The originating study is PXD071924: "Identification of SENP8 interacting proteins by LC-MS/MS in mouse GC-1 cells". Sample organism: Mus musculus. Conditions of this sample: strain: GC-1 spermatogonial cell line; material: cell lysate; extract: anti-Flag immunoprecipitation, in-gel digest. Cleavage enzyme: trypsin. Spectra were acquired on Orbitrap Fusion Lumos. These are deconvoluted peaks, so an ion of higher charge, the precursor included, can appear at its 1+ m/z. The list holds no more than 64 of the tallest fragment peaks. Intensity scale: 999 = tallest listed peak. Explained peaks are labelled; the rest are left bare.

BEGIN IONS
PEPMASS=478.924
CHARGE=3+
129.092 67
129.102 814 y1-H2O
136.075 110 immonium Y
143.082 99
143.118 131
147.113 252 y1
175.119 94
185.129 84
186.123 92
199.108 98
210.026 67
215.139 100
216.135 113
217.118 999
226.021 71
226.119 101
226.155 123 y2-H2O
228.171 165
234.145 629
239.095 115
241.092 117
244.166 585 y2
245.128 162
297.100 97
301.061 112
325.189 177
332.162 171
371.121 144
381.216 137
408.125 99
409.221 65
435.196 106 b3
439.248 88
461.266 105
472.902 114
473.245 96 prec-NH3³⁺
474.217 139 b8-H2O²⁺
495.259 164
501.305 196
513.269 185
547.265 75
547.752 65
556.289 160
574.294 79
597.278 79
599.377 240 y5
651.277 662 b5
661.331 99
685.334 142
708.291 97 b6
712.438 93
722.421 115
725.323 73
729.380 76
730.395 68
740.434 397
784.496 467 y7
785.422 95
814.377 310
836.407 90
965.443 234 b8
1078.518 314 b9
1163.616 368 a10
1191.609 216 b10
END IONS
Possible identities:
* YRDTDGKELLPK: 0.99
Modifications: none | Monoisotopic mass: 1433.7514 Da | Explained intensity: 40% | Cleavages seen: 8 of 11 | Protein's organism: Mus musculus